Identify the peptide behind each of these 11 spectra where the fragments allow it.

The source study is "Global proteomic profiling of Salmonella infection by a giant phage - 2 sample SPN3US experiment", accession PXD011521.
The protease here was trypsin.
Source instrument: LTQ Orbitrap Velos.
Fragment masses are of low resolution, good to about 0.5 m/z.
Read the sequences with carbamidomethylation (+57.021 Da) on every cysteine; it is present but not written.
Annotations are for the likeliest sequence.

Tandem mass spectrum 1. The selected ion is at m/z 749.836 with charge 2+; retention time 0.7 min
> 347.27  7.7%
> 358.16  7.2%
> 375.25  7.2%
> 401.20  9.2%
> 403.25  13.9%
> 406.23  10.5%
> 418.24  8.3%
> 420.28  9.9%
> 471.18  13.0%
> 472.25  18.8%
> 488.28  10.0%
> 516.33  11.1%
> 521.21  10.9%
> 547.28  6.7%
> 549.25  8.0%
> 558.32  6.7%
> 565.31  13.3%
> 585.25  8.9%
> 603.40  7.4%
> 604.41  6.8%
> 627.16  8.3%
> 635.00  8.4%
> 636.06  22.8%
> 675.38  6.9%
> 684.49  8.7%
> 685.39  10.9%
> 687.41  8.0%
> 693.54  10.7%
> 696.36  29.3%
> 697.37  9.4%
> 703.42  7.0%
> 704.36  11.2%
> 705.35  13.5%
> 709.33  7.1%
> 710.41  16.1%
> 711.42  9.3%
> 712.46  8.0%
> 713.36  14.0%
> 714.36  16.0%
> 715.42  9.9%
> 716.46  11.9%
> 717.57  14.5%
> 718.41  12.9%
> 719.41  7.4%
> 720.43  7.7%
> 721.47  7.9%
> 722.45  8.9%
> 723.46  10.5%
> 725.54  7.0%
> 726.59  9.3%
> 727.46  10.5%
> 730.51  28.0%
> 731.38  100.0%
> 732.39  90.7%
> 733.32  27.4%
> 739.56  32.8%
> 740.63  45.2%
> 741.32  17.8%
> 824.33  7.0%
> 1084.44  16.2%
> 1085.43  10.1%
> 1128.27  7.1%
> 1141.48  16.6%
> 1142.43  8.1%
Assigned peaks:
y4: 420.28
y5: 549.25
y6: 696.36
y7: 824.33
y9: 1084.44
y10: 1141.48
y12 2+: 693.54
b3: 358.16
b6: 675.38
y4-NH3: 403.25
p-H2O 2+: 740.63
y6 isotope: 697.37
y9 isotope: 1085.43
y10 isotope: 1142.43
Candidate: IN(deam)EGPYQFESEGK
Match probability: 0.95
Explained intensity: 21%
Bonds covered: 7 of 12

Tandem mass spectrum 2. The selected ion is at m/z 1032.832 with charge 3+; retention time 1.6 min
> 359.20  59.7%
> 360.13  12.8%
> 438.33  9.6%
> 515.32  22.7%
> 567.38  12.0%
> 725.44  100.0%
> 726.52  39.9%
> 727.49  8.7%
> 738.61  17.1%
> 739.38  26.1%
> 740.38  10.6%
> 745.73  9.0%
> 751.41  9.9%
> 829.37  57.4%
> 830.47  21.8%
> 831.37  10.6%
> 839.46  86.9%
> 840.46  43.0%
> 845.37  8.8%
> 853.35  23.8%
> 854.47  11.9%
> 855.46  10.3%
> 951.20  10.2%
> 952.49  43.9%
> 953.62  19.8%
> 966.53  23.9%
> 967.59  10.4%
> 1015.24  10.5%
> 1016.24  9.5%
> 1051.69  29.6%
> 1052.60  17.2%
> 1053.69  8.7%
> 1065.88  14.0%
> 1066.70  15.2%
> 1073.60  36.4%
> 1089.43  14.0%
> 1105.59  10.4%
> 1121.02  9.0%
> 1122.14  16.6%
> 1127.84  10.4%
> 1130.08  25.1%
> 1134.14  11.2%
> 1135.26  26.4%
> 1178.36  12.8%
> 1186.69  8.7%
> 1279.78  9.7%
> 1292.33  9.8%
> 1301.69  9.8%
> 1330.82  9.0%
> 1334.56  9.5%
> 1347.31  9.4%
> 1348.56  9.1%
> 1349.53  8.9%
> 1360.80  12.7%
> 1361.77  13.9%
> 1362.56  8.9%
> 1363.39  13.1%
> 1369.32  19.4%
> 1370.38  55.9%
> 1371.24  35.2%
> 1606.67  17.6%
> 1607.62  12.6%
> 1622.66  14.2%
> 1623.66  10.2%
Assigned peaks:
y3: 359.20
y5: 515.32
y7: 725.44
y8: 839.46
y9: 952.49
y10: 1051.69
y12: 1279.78
y14 2+: 738.61
b4: 438.33
b5: 567.38
b7: 829.37
b9: 1105.59
b21 2+: 1186.69
y13-NH3: 1361.77
y13-H2O or b25-H2O 2+: 1360.80
y3 isotope: 360.13
y7 isotope: 726.52
b7 isotope: 830.47
y8 isotope: 840.46
y9 isotope: 953.62
y10 isotope: 1052.60
Candidate: INPIEDM(ox)P(ox)YDENGTPVDIVLNPLGVPSR
Match probability: 0.30
Alternative assignments: something else (0.70)

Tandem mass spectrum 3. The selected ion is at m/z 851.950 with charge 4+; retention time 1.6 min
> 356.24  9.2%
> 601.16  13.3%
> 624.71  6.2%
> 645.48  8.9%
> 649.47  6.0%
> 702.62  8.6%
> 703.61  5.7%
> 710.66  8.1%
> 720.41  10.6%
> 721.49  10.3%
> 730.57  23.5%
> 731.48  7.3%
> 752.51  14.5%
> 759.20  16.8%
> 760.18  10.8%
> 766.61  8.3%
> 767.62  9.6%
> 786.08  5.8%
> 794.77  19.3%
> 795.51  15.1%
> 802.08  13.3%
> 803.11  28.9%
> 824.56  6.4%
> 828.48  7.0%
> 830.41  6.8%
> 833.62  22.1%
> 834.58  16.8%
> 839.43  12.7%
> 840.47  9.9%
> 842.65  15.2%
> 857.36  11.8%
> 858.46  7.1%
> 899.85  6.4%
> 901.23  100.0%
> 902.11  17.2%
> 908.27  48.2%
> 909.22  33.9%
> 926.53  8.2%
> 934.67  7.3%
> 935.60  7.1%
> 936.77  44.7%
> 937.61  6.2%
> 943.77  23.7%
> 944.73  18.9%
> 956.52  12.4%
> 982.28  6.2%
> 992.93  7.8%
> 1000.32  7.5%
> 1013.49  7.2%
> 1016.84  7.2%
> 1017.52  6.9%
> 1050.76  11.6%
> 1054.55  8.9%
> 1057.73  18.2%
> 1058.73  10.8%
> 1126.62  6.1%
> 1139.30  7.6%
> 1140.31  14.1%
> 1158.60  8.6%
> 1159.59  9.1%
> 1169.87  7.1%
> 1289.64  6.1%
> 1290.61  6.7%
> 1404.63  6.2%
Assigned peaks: nothing assigned
Candidate: unidentified

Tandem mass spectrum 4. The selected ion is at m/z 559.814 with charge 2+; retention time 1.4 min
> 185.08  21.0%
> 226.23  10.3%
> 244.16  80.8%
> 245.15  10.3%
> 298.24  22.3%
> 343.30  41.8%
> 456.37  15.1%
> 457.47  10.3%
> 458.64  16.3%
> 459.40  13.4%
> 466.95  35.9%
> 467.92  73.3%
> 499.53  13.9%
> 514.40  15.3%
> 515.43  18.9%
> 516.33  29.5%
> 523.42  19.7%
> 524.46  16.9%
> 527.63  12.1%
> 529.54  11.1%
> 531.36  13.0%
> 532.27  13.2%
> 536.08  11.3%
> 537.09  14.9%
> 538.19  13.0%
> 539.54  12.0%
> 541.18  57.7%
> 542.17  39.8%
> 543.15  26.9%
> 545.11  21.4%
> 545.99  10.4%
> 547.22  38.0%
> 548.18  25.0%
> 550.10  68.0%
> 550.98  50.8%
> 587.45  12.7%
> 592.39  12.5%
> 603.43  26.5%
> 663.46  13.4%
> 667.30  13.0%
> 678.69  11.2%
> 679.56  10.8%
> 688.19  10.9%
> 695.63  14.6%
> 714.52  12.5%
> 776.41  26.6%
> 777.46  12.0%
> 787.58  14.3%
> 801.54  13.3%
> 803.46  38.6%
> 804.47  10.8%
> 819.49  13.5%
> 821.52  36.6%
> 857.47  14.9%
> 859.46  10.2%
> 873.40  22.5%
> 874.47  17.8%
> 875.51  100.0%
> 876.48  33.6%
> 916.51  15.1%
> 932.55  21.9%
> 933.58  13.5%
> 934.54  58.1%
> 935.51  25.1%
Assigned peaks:
y2: 244.16
y3: 343.30
y4: 456.37
y5: 603.43
y6: 821.52
y7: 934.54
y7 2+: 467.92
b2: 185.08
b3: 298.24
b4: 516.33
b5: 663.46
b6: 776.41
b7: 875.51
y2-H2O: 226.23
b7-H2O: 857.47
b6 isotope: 777.46
b7 isotope: 876.48
y7 isotope: 935.51
Candidate: AILW(diox)M(ox)IVPK
Match probability: 0.90
Explained intensity: 42%
Bonds covered: 6 of 8

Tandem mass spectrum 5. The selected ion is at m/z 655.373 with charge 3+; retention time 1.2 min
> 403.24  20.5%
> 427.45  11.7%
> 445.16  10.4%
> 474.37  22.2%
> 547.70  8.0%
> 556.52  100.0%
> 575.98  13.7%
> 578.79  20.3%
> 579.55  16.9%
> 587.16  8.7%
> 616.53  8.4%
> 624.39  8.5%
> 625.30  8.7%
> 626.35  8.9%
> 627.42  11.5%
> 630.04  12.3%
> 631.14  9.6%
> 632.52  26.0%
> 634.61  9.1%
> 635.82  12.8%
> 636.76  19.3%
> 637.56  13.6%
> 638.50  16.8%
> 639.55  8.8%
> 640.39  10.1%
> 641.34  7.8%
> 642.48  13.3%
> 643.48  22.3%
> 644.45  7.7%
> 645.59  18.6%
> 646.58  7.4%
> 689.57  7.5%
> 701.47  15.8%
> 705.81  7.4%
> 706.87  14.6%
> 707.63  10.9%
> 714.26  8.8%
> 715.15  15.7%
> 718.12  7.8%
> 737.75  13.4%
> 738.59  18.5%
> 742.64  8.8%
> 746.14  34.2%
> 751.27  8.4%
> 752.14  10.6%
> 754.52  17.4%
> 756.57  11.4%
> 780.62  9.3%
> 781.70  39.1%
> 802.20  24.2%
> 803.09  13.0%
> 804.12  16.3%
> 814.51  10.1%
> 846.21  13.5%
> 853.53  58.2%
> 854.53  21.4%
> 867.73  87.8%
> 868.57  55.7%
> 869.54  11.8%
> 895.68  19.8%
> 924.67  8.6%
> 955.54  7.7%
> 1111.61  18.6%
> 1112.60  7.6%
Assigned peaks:
y3: 403.24
y4: 474.37
y6: 701.47
y7: 814.51
y10: 1111.61
y10 2+: 556.52
y12 2+: 634.61
b6: 626.35
b8: 754.52
b9: 853.53
b9 2+: 427.45
b12 2+: 575.98
b13 2+: 632.52
b14 2+: 689.57
b15 2+: 746.14
b16 2+: 781.70
b17 2+: 846.21
b18 2+: 895.68
b9 isotope: 854.53
y10 isotope: 1112.60
Candidate: KVVADIAGVPAQ(deam)INIAEVR
Match probability: 0.95
Explained intensity: 42%
Bonds covered: 11 of 18

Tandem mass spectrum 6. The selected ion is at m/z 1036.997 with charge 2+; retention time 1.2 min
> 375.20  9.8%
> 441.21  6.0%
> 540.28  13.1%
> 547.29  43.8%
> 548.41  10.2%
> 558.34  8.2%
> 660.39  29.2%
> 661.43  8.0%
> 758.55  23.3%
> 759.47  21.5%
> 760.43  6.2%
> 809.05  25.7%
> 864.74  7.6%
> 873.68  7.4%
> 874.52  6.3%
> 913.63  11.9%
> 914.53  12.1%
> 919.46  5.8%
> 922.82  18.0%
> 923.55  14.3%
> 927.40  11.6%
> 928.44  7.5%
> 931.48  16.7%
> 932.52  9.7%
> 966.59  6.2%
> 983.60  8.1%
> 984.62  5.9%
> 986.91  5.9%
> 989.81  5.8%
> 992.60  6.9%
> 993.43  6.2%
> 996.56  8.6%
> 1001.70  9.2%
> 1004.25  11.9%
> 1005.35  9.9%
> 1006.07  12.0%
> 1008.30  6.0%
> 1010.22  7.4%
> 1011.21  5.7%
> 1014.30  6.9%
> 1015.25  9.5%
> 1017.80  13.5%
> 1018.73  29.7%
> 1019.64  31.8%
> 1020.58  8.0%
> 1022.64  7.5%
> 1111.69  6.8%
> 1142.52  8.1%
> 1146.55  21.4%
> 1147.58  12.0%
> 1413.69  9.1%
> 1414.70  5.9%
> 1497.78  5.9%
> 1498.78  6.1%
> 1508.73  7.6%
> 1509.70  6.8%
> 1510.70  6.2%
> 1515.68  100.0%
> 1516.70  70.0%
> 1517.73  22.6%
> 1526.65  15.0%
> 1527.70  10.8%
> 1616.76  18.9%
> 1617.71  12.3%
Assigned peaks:
y3: 375.20
y5: 547.29
y6: 660.39
y7: 759.47
y9: 931.48
y11: 1146.55
y14: 1515.68
y14 2+: 758.55
y15: 1616.76
y15 2+: 809.05
y16 2+: 873.68
b5: 558.34
b8: 927.40
b10: 1142.52
b13: 1413.69
b14: 1526.65
y14-H2O: 1497.78
b5-H2O: 540.28
b14-H2O: 1508.73
y5 isotope: 548.41
y6 isotope: 661.43
y7 isotope: 760.43
b8 isotope: 928.44
y9 isotope: 932.52
y11 isotope: 1147.58
b13 isotope: 1414.70
y14 isotope: 1516.70
b14 isotope: 1527.70
y15 isotope: 1617.71
Candidate: VEVETPEE(me)NTGDVIGDLSR
Match probability: 0.45
Alternative assignments: VEVETPE(me)ENTGDVIGDLSR (0.45)

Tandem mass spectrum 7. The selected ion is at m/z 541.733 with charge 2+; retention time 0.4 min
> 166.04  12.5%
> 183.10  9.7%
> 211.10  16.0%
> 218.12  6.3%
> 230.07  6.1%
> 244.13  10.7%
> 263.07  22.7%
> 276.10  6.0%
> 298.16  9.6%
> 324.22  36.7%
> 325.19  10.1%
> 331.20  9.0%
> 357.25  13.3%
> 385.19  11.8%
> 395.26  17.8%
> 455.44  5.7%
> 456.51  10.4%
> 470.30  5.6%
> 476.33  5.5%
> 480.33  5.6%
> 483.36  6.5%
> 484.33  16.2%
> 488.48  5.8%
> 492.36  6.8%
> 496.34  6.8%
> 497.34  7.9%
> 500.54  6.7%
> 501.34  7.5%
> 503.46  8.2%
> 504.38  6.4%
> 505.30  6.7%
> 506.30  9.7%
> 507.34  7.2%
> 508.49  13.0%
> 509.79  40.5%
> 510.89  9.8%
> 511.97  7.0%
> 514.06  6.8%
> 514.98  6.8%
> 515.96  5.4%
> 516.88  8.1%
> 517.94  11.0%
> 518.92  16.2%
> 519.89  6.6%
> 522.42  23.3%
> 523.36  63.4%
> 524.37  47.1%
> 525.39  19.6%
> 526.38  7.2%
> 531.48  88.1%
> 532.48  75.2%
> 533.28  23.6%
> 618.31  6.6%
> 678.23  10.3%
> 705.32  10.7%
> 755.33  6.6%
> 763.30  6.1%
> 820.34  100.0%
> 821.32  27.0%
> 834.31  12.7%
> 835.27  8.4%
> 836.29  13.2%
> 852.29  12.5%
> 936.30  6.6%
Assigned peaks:
y2: 276.10
y5: 618.31
y6: 705.32
y7: 820.34
y8 2+: 492.36
b2: 263.07
b8: 936.30
y7 isotope: 821.32
Candidate: VM(diox)DSNDLEK
Match probability: 0.85
Alternative assignments: something else (0.15)
Explained intensity: 18%
Bonds covered: 6 of 8

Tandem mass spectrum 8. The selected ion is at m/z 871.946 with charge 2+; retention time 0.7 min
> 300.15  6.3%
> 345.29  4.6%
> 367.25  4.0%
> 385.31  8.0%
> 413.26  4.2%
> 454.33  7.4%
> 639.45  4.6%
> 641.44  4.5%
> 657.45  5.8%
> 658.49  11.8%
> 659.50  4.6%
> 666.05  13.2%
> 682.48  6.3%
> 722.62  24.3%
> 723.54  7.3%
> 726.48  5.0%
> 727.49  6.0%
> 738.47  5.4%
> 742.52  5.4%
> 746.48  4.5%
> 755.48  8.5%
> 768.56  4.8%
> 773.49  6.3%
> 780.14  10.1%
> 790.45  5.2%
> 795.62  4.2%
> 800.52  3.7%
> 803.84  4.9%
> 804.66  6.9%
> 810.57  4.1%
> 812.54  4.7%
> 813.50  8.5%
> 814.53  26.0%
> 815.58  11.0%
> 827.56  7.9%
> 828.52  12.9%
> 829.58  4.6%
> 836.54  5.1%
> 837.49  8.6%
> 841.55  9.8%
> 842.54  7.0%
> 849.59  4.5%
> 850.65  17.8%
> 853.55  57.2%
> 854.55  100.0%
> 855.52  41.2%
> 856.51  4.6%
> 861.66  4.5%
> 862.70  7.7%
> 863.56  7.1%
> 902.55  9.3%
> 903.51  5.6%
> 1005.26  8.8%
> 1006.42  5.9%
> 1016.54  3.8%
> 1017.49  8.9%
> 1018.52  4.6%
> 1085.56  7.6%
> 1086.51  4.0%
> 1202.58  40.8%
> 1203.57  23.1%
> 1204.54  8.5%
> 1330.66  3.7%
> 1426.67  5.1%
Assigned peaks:
y6: 658.49
y7: 773.49
y8: 902.55
y9: 1017.49
y11: 1202.58
y12: 1330.66
y12 2+: 666.05
y13 2+: 722.62
y14 2+: 780.14
b3: 300.15
b4: 413.26
b7: 726.48
b8: 841.55
b10: 1085.56
b13: 1426.67
y6-NH3: 641.44
y7-H2O: 755.48
a4: 385.31
a8: 813.50
y6 isotope: 659.50
y8 isotope: 903.51
y9 isotope: 1018.52
b10 isotope: 1086.51
y11 isotope: 1203.57
Candidate: IADLKGQN(deam)EDQNVGIK
Match probability: 0.85
Alternative assignments: IADLKGQ(deam)NEDQNVGIK (0.10)
Explained intensity: 34%
Bonds covered: 9 of 15

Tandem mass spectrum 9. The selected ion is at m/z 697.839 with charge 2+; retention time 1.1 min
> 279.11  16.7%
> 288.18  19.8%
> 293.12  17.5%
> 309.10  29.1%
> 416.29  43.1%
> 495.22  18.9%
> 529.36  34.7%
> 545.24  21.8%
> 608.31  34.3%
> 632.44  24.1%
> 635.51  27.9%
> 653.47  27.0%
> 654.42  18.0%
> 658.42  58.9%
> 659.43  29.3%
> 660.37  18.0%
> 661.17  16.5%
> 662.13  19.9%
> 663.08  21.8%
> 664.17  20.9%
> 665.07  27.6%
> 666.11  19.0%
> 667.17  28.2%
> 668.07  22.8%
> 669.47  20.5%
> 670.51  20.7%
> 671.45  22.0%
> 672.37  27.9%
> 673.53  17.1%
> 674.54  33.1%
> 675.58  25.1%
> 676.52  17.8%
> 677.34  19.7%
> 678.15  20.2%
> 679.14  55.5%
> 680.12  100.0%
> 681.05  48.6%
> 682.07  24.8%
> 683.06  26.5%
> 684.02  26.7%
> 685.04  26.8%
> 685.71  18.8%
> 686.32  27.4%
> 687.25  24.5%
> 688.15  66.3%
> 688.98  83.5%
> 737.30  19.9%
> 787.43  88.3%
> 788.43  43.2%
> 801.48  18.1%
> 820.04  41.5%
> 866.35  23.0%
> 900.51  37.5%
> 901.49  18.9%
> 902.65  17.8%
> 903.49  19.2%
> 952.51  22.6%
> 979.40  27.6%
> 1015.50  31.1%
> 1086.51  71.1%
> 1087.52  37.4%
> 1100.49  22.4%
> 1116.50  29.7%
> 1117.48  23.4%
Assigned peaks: nothing assigned
Candidate: unassigned

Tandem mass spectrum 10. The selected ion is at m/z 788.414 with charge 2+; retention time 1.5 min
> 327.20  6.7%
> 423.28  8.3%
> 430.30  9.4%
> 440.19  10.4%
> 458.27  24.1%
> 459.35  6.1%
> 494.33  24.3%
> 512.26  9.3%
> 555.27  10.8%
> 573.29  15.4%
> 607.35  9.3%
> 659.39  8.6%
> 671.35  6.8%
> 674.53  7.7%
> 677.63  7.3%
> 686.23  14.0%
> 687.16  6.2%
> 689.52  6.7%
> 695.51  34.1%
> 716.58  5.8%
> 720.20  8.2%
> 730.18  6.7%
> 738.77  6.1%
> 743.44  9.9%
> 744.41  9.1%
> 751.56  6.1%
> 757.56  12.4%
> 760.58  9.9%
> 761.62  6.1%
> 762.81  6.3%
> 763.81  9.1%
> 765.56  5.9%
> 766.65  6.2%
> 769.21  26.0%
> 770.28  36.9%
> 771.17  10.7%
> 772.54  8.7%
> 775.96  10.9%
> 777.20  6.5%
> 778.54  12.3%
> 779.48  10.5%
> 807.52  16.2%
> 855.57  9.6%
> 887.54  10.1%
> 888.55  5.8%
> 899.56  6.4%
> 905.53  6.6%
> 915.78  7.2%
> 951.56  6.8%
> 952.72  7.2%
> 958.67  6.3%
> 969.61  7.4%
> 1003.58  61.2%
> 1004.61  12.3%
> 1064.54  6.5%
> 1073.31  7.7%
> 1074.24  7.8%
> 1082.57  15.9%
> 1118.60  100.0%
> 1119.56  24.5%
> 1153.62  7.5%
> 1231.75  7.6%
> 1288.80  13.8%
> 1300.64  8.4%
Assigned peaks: nothing assigned
Candidate: unidentified

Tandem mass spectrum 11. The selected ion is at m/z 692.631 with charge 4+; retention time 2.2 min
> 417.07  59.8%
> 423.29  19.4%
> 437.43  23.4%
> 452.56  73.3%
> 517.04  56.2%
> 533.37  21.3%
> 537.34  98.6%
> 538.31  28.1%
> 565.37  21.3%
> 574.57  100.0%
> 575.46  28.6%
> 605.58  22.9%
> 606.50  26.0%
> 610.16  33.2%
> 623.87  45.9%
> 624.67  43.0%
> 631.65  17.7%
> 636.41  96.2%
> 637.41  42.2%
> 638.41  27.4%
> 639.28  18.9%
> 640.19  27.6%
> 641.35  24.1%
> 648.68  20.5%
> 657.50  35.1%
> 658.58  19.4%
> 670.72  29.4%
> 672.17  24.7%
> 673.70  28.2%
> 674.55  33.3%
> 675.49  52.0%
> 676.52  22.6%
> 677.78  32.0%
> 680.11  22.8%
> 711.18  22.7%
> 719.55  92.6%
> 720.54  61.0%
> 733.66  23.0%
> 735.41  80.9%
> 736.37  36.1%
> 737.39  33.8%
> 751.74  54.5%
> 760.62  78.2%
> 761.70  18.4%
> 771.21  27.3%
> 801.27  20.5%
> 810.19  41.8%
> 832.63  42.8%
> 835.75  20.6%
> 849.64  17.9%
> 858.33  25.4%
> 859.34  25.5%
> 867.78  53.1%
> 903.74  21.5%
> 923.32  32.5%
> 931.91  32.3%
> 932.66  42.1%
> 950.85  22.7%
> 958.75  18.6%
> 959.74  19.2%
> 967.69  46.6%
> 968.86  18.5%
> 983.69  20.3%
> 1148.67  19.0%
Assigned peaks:
y4: 537.34
y5: 636.41
y6: 733.66
y7: 832.63
y10 2+: 565.37
b17 2+: 867.78
b19 2+: 967.69
b19-H2O 2+: 958.75
y4 isotope: 538.31
y5 isotope: 637.41
Candidate: DPALNLRNVGVAVPYGPVTVPVQHPR with an M+2 precursor
Match probability: 0.30
Alternative assignments: DPALNLRN(deam)VGVAVPYGPVTVPVQHPR with an M+1 precursor (0.20); DPALN(deam)LRNVGVAVPYGPVTVPVQHPR with an M+1 precursor (0.10); something else (0.40)